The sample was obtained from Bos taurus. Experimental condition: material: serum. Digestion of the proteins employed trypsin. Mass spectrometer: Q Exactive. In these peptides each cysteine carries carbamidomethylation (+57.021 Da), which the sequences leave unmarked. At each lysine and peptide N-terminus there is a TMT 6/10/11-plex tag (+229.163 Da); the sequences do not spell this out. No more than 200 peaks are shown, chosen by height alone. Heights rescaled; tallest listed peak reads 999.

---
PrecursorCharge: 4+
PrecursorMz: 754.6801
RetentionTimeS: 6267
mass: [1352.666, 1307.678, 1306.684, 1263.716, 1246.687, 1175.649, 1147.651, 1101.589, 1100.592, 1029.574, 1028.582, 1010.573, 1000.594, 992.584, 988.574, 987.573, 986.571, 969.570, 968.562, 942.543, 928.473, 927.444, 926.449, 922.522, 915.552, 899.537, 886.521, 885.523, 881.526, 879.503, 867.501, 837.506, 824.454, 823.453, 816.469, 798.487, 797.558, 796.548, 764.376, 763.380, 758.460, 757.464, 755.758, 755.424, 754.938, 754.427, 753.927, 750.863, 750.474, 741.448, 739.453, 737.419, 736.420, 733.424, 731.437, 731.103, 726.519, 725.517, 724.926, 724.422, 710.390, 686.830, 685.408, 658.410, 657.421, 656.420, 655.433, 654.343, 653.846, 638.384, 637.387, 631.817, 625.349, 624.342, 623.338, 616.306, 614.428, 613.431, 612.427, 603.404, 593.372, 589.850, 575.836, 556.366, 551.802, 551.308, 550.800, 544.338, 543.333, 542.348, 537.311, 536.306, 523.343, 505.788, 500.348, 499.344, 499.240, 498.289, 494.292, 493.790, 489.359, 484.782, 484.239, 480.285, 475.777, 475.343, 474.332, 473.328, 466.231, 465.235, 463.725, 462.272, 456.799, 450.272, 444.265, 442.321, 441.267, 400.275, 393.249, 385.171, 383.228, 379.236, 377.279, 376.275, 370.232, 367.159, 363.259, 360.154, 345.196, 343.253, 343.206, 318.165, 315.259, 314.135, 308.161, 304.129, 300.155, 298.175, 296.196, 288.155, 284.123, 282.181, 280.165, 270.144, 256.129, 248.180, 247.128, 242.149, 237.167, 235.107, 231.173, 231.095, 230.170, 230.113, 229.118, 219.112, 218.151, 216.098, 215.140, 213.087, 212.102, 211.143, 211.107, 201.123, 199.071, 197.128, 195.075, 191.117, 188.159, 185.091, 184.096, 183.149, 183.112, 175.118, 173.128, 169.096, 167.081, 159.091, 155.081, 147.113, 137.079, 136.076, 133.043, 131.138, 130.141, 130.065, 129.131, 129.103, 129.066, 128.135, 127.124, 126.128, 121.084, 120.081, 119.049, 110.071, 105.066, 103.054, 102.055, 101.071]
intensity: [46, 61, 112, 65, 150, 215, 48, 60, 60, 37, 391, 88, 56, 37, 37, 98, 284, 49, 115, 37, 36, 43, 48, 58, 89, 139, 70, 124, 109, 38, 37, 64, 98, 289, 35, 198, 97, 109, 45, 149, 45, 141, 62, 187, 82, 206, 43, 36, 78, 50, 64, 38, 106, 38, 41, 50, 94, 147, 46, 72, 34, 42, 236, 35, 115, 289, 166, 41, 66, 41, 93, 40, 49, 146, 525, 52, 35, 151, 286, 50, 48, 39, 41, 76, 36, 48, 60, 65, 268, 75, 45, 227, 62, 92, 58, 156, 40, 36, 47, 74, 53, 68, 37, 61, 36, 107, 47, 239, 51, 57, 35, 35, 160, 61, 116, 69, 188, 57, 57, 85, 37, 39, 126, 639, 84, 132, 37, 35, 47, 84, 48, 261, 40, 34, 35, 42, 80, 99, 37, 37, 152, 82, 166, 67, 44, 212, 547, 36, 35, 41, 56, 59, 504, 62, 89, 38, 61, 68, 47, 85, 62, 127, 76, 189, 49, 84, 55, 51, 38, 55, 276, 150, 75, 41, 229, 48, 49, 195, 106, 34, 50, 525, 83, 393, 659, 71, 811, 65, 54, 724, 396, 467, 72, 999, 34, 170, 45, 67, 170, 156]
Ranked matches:
1) DVVLTQTPLSLSVIPGETVTISCK	0.90
Chemical formula: C128[13C]8H233N29[15N]2O42S | Precursor error: -2.2 ppm | Bond coverage: 11 of 23 | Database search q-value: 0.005 | Neutral mass: 3014.691 Da
Interpreted peaks:
101.071	immonium Q
102.055	immonium E
126.128	reporter ion
127.124	reporter ion
128.135	reporter ion
129.131	reporter ion
130.141	reporter ion
131.138	reporter ion
133.043	immonium C(cam)
230.170	cleaved tag
231.173	cleaved tag isotope
345.196	b1+
376.275	y1+
377.279	y1+ isotope
444.265	b2+
536.306	y2+
537.311	y2+ isotope
543.333	b3+
544.338	b3+ isotope
623.338	y3+
624.342	y3+ isotope
625.349	y3+ 2nd isotope
656.420	b4+
657.421	b4+ isotope
736.420	y4+
737.419	y4+ isotope
739.453	b5-H2O+
757.464	b5+
885.523	b6+
886.521	b6+ isotope
968.562	b7-H2O+
969.570	b7-H2O+ isotope
986.571	b7+
987.573	b7+ isotope
988.574	b7+ 2nd isotope